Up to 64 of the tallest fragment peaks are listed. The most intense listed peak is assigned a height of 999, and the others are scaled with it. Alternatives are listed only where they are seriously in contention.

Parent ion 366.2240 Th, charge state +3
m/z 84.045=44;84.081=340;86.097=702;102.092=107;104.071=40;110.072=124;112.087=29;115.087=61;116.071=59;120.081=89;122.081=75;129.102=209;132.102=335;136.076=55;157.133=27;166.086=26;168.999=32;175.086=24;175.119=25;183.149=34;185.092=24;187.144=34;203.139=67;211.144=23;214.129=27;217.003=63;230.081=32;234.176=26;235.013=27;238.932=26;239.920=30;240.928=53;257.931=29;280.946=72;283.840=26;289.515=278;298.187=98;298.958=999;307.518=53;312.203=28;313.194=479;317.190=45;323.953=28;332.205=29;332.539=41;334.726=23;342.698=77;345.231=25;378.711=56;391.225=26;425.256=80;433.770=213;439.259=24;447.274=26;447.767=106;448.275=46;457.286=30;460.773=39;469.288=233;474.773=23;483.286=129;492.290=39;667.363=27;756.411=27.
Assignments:
- y1 +L, 132.102
- y2 +A, 203.139
- b3^2 +NRR, 214.129
- b5^2 +EK, 342.698
- b6^2 +P, 391.225
- b7^2 +L, 447.767
- b8^2 +A, 483.286
- b5-17, 667.363
- b7-17^2, 439.259
- b8-17^2, 474.773
- immonium E-18, 84.045
- immonium K-17, 84.081
- immonium L/I, 86.097
- immonium R-17, 112.087
Top hit: NRREKPLAL
Chance of being right: 99%
Alternatives: nothing close
Formula: C47H85N17O13
Error: -1.0 ppm
Bond coverage: 5 of 8
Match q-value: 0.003
Stretches of unproven order: N1-R3, E4-K5

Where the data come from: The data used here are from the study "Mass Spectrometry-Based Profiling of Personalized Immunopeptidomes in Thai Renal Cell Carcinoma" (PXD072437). Source organism: Homo sapiens. Conditions of this sample: material: kidney tumour tissue; clinical group: renal cell carcinoma; extract: HLA class I immunopeptides (W6/32 immunoprecipitation); fraction: 1. A protease was not used on the sample before the peptides were measured. Acquisition instrument: Q Exactive HF.